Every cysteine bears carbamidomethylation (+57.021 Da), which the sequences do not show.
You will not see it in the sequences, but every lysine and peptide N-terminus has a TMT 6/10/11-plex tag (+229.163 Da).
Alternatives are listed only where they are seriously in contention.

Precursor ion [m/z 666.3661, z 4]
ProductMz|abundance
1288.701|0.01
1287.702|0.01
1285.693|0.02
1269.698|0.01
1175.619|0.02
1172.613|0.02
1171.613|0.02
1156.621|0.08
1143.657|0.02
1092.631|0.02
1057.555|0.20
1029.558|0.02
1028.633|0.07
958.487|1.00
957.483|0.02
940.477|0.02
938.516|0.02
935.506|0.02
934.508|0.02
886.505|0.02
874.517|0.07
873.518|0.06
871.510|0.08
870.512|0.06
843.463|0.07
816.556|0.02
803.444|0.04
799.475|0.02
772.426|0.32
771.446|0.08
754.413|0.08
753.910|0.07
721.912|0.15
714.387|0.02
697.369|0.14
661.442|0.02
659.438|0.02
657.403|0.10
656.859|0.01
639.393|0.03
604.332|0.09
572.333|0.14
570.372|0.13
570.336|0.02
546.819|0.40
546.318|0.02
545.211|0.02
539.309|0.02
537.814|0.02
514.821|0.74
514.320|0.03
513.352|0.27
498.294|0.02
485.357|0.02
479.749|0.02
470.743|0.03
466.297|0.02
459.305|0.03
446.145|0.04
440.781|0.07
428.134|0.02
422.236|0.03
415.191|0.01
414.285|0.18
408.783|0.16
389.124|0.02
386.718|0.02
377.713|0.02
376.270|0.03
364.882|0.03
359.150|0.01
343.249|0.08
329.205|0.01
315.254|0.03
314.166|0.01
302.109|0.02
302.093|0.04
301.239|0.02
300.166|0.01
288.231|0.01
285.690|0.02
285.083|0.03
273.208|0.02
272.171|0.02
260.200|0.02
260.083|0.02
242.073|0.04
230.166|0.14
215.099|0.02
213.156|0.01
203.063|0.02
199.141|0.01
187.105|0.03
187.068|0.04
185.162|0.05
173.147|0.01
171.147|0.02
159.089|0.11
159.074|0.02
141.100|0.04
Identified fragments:
- 376.27: y1 +K
- 440.78: y3++ +KM(ox)
- 498.29: y4++ +D
- 1092.63: y5 +P
- 546.82: y5++
- 364.88: y5+++
- 604.33: y6++ +D
- 697.37: y7++ +W
- 753.91: y8++ +I
- 803.44: y9++ +V
- 343.25: b1 +I
- 414.29: b2 +A
- 513.35: b3 +V
- 570.37: b4 +G
- 657.40: b5 +S
- 772.43: b6 +D
- 843.46: b7 +A
- 958.49: b8 +D
- 1057.56: b9 +V
- 1156.62: b10 +V
- 1269.70: b11 +I
- 459.31: y2-CH4SO
- 816.56: y3-CH4SO
- 408.78: y3-CH4SO++
- 466.30: y4-CH4SO++
- 1028.63: y5-CH4SO
- 514.82: y5-CH4SO++
- 537.81: y5-H2O++
- 1143.66: y6-CH4SO
- 572.33: y6-CH4SO++
- 721.91: y8-CH4SO++
- 771.45: y9-CH4SO++
- 639.39: b5-H2O
- 754.41: b6-H2O
- 940.48: b8-H2O
- 315.25: a1
- 485.36: a3
- 1029.56: a9
- 159.07: int DA-CO
- 171.15: int VV-CO
- 185.16: int VI-CO
- 187.07: int DA
- 187.11: int DV-CO
- 199.14: int VV
- 203.06: int SD
- 213.16: int VI
- 215.10: int DV
- 242.07: int GSD-H2O
- 260.08: int GSD
- 272.17: int IW-CO
- 300.17: int IW
- 302.09: int DAD
- 302.11: int WD
- 314.17: int DVV
- 359.15: int VGSD
- 389.12: int SDAD
- 415.19: int IWD
- 570.34: int PDK
- 159.09: W immonium
- 230.17: tag ion
Possible peptides:
* IAVGSDADVVIWDPDKM(ox)K - 0.99
Elemental formula: C111[13C]12H199N24[15N]3O35S; Precursor error: -11.4 ppm; Explained intensity: 85%; Bond coverage: 16 of 17; Taxon: Mus musculus; Order taken from the database: K16-M17

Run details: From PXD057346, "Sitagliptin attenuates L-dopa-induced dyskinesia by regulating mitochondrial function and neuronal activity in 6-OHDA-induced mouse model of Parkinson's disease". Derived from Mus musculus. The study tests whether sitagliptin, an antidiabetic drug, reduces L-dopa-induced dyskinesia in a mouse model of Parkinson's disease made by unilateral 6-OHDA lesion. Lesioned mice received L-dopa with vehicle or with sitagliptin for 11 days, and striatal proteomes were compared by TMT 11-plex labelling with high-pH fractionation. Experimental condition: run type: fraction series; material: striatum; mixed conditions: vehicle + L-dopa and sitagliptin + L-dopa; fraction: fraction 05. Cleavage enzyme: trypsin. Precursors were fragmented using HCD; instrument: Orbitrap Exploris 240.